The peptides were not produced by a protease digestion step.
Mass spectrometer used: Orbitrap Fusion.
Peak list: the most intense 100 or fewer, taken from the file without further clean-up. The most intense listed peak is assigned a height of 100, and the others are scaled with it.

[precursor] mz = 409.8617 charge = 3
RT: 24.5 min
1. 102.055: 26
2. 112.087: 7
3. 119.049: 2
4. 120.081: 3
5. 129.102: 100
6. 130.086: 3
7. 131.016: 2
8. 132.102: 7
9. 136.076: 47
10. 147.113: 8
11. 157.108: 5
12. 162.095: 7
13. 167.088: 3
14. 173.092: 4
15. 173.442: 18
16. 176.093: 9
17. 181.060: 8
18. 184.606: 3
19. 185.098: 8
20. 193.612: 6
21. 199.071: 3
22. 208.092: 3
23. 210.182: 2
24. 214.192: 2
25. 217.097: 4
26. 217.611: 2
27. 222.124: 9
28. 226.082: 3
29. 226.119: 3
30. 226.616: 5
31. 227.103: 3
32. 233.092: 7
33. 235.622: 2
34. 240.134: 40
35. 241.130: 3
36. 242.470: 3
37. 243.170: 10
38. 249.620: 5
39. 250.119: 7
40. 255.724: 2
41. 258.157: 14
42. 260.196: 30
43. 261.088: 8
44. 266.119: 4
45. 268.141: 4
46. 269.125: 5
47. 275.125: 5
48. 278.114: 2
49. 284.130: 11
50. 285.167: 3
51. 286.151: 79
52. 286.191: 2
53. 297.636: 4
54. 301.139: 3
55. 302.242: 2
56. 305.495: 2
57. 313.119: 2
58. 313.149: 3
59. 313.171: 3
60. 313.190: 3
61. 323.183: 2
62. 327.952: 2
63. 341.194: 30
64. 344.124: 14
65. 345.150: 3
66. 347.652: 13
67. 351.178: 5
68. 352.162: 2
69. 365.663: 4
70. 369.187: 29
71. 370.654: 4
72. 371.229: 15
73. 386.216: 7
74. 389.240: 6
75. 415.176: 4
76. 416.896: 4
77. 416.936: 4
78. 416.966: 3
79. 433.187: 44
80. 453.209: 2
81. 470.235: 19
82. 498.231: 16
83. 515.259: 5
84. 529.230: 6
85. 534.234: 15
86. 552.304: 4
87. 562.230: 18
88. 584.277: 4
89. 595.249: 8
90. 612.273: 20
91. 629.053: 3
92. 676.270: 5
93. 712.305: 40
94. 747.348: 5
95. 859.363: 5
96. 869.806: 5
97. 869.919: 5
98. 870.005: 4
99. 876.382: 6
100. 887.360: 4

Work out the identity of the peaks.
102.055 is E immonium; 112.087 is R-NH3 immonium; 132.102 is y1+; 136.076 is Y immonium; 208.092 is b3-H2O++; 217.097 is b3++; 243.170 is y2-NH3+; 258.157 is a2+; 260.196 is y2+; 268.141 is b2-H2O+; 269.125 is b2-NH3+; 286.151 is b2+; 369.187 is b3-CH4SO+; 371.229 is y3-H2O+; 389.240 is y3+; 415.176 is b3-H2O+; 433.187 is b3+; 498.231 is b4-CH4SO+; 534.234 is a4+; 552.304 is y4+; 562.230 is b4+; 612.273 is b5-CH4SO+; 676.270 is b5+

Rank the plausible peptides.
1. REM[Oxidation]ENYEKI 99%

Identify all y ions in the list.
y1, y2, y3 and y4.